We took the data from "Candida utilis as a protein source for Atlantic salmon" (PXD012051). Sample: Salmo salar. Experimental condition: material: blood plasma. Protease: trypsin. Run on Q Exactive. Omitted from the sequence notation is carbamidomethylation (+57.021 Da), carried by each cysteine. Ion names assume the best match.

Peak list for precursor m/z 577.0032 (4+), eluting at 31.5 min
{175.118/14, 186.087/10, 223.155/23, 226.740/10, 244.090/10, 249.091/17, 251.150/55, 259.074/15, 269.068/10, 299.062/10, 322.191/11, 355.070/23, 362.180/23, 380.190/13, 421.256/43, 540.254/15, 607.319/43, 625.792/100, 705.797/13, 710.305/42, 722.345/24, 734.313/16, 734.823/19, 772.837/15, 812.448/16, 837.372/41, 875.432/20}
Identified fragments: 175.118 -> y1 +R | 322.191 -> y2 +F | 421.256 -> y3 +V | 607.319 -> y5 +AD | 722.345 -> y6 +N[Deamidated] | 837.372 -> y7 +D | 540.254 -> y10 2+ +GGK | 625.792 -> y13 2+ +GGG | 705.797 -> y14 2+ +C | 734.313 -> y15 2+ +G | 251.150 -> b2 +HI | 380.190 -> b3 +E | 710.305 -> b6 +QSD | 734.823 -> b15 2+ | 362.180 -> b3-H2O | 223.155 -> a2 | 186.087 -> internal QG | 244.090 -> internal DQ
Putative IDs:
1) HIEQSDQGCGGGGGKDN[Deamidated]ADVFR | 99%
Modifications: deamidation on N17
Intensity explained: 79%
Bond coverage: 13 of 21
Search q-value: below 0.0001
Observed mass: 2303.984 Da
Order taken from the database: H1-I2, Q4-D6, G13-K15, A18-D19